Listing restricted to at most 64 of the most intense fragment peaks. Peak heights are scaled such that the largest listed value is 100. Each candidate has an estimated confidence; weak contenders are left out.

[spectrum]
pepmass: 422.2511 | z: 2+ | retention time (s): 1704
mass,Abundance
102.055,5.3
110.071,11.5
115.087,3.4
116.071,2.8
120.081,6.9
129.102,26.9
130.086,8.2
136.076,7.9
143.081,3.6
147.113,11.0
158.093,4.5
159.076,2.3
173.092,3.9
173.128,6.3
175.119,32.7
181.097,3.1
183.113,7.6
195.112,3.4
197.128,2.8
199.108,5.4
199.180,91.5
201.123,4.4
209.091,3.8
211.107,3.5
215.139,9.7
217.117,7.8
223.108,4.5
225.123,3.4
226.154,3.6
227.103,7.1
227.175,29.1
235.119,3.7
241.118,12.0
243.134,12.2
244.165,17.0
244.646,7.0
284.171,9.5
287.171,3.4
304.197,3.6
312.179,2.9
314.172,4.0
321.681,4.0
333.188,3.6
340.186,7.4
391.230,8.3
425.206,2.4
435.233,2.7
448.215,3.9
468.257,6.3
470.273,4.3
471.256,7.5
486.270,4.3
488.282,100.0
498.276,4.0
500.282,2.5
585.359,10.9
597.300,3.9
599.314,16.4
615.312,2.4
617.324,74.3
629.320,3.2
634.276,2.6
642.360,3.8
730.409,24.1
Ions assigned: 147.113 (y1 +K), 488.282 (y4 +NQV), 244.646 (y4(2+)), 617.324 (y5 +Q[Deamidated]), 730.409 (y6 +L), 227.175 (b2 +LL), 129.102 (y1-H2O), 130.086 (y1-NH3), 470.273 (y4-H2O), 471.256 (y4-NH3), 199.180 (a2), 215.139 (internal-LQ[Deamidated]-CO), 243.134 (internal-LQ[Deamidated])
Plausible peptides:
1. LLQ[Deamidated]NQVK (95%)
Monoisotopic mass: 842.4862 Da
Bonds covered: 4 of 6
Source protein: IP06839p (Dmel\CG15317, Q9W333)
Location: 133-139
Residues whose order the peaks leave open: N4-V6

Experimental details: Species of origin: Drosophila melanogaster. Protein cleavage by trypsin. The measurements used Q Exactive as the mass spectrometer and HCD for fragmentation.